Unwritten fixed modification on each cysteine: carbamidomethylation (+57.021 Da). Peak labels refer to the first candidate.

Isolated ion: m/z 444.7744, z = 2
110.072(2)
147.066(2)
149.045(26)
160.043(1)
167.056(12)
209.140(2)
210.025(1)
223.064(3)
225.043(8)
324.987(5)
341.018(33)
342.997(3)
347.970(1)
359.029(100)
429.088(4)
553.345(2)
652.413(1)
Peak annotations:
Imm-H 110.072
a(2) 209.140
y(5) 553.345
y(6) 652.413
Matches:
* HVVPAIPR 90%
Molecular formula: C41H69N13O9
Monoisotopic mass: 887.5341 Da
Share of listed intensity explained: 4%
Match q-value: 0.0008

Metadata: Digestion protease: trypsin. Which instrument? Orbitrap Fusion. These are deconvoluted peaks, so an ion of higher charge, the precursor included, can appear at its 1+ m/z.